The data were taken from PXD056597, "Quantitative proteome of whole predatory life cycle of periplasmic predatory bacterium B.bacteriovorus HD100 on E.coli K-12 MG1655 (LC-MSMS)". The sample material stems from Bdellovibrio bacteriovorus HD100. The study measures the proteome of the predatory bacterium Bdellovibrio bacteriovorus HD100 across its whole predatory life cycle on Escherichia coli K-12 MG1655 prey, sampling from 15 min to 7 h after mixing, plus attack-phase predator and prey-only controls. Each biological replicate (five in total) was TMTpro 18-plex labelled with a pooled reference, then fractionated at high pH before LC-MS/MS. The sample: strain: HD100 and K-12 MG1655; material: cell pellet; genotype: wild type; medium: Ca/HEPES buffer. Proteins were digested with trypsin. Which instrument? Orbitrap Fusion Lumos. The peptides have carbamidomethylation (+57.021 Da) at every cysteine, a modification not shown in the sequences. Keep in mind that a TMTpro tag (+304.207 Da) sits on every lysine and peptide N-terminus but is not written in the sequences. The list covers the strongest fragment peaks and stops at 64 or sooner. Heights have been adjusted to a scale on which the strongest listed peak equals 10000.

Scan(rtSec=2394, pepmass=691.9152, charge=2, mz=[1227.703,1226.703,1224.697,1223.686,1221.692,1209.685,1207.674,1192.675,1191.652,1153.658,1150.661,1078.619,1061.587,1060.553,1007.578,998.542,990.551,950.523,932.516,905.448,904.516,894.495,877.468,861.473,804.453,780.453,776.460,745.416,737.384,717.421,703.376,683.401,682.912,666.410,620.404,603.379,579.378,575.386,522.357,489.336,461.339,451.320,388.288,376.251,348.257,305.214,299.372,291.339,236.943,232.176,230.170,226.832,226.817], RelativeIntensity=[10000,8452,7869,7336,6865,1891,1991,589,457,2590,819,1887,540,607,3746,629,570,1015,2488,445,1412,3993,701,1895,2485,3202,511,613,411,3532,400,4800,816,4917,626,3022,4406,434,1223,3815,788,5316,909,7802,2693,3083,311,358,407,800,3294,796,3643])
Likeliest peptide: ALNNSGAK (confidence 0.99)
Formula: C47[13C]14H105N13[15N]4O18
Theoretical neutral mass: 1381.8175 Da
Matched intensity: 50%
Bond coverage: 7 of 7
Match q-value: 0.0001
From protein: histidine kinase (Bd3359, Q6MI20)
Position in protein: 93-100
Species: Bdellovibrio bacteriovorus
Neutral mass: 1381.816 Da
Residues the ladder does not order: none
Peak annotations: [(376.251, "b1"), (451.320, "y1"), (666.410, "y4"), (683.401, "p-NH3^2"), (579.378, "y3"), (894.495, "y6"), (489.336, "b2"), (1007.578, "y7"), (717.421, "b4"), (780.453, "y5"), (305.214, "tag ion"), (603.379, "b3"), (348.257, "a1"), (932.516, "b7"), (804.453, "b5"), (861.473, "b6"), (904.516, "a7"), (522.357, "y2"), (682.912, "p-H2O^2"), (461.339, "a2"), (877.468, "y6-NH3"), (990.551, "y7-NH3"), (776.460, "a5"), (575.386, "a3")]